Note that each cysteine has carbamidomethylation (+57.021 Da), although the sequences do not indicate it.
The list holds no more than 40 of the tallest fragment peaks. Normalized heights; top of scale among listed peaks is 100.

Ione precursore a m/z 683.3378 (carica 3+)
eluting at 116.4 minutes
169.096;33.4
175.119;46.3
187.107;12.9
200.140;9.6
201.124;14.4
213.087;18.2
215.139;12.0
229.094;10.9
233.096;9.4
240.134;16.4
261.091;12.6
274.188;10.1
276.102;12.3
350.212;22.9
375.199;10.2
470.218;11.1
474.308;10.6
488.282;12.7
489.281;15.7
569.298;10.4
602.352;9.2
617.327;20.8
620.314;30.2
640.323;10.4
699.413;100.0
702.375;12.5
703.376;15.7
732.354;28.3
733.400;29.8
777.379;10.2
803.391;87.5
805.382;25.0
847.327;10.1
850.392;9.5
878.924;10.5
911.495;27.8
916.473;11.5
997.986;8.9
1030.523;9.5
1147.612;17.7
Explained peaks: 175.119 y1 +R, 375.199 y3 +AE, 488.282 y4 +I, 617.327 y5 +E, 732.354 y6 +D, 803.391 y7 +A, 916.473 y8 +I, 1030.523 y9 +N, 276.102 b2 +M(ox)Q, 805.382 b7, 777.379 a7
Plausible peptides: {"M(ox)QSSLLEVNNIADEIAER": "confident"}
Molecular formula: C84H142N24O33S | Calculated monoisotopic mass: 2046.9892 Da | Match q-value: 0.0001 | Protein: Histidine utilization repressor (hutC, Q1LD65) | Protein's organism: Cupriavidus metallidurans | Neutral mass: 2046.992 Da | Order not shown by the fragments: M1-Q2, S3-E7, V8-N9, A16-E17

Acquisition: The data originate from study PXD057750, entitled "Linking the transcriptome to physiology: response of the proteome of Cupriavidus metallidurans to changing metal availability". This sample is of Cupriavidus metallidurans CH34 origin. Sample details: medium: Tris-buffered mineral salt medium with sodium gluconate. The digestion used trypsin. Setup: Orbitrap Exploris 480, HCD.